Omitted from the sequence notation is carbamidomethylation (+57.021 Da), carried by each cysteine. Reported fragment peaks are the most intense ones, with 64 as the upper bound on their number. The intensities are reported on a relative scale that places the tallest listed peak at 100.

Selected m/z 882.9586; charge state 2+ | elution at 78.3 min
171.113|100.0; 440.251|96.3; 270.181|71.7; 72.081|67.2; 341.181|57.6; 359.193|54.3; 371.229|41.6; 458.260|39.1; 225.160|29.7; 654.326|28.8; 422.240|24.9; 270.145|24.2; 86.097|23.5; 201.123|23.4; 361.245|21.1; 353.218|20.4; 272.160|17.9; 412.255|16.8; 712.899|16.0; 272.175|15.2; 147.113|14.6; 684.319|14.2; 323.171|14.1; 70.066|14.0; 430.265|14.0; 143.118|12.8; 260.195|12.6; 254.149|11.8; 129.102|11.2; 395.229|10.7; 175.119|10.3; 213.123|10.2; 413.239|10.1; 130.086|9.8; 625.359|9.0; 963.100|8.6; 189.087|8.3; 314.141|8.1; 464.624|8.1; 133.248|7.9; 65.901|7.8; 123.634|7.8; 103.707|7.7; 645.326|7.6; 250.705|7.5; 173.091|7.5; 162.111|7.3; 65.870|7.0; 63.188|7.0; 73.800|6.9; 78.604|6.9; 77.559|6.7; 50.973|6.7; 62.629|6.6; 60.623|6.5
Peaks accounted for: 171.113 is b2 | 440.251 is b5-18 | 270.181 is b3 | 72.081 is imm(V) | 359.193 is internal AVTS | 371.229 is b4 | 458.260 is b5 | 654.326 is y12^2 | 86.097 is imm(L/I) | 201.123 is internal VT | 361.245 is y3 | 353.218 is b4-18 | 272.160 is internal AVT | 147.113 is y1 | 70.066 is imm(P) | 430.265 is a5 | 143.118 is a2 | 260.195 is y2 | 254.149 is internal AVT-18 | 129.102 is y1-18 | 130.086 is y1-17 | 625.359 is y5 | 189.087 is internal TS | 645.326 is y12-18^2 | 173.091 is internal AT
Possible identities:
1) VAVTSPDGLNDATYTLK, very high, 99%
Mods: none; Mass error: +4.8 ppm; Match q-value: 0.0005; Protein match: Oligosaccharyltransferase complex subunit delta (Ribophorin II) (CNAG_02855, J9VK69); Residues: 35-51; Taxon: Cryptococcus neoformans

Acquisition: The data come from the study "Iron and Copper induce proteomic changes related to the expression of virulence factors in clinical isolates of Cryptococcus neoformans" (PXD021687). Source species: Cryptococcus neoformans VNI. The sample: strain: clinical isolate 2807 (VNI); material: cytoplasmic protein extract of yeast cells; medium: minimal medium. Protein digestion was performed with trypsin. The instrument was Q Exactive HF.